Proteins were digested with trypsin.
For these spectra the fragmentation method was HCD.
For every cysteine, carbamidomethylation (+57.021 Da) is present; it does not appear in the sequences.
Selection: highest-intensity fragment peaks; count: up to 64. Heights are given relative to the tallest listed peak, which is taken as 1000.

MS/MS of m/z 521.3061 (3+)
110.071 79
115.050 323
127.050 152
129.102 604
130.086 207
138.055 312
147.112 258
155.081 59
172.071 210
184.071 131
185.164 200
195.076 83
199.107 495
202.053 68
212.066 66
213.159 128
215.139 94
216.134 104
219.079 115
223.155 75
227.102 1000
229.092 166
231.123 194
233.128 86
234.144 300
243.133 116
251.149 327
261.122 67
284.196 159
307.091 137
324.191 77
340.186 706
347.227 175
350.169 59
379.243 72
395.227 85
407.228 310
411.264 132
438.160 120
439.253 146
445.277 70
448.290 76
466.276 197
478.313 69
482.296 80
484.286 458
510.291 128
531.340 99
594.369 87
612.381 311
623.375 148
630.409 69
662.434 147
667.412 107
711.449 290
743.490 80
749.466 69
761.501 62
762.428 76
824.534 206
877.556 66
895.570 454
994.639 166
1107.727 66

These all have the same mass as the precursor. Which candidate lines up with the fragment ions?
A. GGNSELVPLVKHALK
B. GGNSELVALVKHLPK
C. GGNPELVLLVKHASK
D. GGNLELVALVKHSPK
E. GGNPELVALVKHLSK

Selected: E, GGNPELVALVKHLSK. Looking at matched b and y ions, we get 4 for A, 4 for B, 9 for C, 4 for D and 14 for E.

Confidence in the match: 99%
Assignments: 110.071 = immonium H, 115.050 = b2, 129.102 = y1-H2O, 130.086 = y1-NH3, 147.112 = y1, 212.066 = b3-NH3, 216.134 = y2-H2O, 229.092 = b3, 234.144 = y2, 284.196 = internal LVA, 340.186 = internal PEL, 347.227 = y3, 379.243 = internal KHL, 438.160 = b5-NH3, 439.253 = internal PELV, 445.277 = y12³⁺, 448.290 = y8²⁺, 466.276 = y4-H2O, 478.313 = internal LVKH, 484.286 = y4, 510.291 = internal PELVA, 594.369 = y5-H2O, 612.381 = y5, 623.375 = internal PELVAL, 667.412 = y12²⁺, 711.449 = y6, 824.534 = y7, 877.556 = y8-H2O, 895.570 = y8, 994.639 = y9, 1107.727 = y10